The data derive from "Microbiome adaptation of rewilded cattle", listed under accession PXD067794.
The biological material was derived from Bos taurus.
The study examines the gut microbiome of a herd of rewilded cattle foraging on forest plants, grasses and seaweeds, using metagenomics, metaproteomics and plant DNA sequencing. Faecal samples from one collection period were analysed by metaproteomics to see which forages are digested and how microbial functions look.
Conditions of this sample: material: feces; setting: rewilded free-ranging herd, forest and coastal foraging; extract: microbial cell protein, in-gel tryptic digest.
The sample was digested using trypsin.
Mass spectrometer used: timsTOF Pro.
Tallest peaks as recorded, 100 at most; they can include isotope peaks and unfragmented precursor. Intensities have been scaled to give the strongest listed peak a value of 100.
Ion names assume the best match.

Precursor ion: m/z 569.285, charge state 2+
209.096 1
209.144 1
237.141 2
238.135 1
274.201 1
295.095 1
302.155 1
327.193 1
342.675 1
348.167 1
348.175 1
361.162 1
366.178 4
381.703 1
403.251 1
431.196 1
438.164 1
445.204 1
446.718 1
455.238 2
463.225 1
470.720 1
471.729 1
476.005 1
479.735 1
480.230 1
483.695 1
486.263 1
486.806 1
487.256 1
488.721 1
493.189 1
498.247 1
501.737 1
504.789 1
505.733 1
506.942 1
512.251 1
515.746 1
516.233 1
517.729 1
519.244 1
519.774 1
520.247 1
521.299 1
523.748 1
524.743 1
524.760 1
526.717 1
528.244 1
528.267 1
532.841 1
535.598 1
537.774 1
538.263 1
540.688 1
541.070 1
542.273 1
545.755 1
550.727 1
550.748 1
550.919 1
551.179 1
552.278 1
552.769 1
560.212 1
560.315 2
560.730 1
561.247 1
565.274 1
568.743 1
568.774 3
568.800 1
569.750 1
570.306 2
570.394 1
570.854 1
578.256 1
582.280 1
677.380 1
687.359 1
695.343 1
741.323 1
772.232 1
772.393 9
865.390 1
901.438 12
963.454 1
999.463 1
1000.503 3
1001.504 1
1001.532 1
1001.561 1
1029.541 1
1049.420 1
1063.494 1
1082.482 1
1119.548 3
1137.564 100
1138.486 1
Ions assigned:
y5 560.315
y7 772.393
y8 901.438
y9 1000.503
b3 366.178
b4 463.225
b5 578.256
b9 963.454
b3-H2O 348.167
a2 209.144
p 1137.564
y9 M+1 1001.504
Putative peptide: HVEPDNTAVR (prob. 90%)
PTMs: none
Chemical formula: C47H76N16O17
Matched intensity: 75%
Protein's organism: Bos taurus
Measured neutral mass: 1136.555 Da
Residues the ladder does not order: N6-V9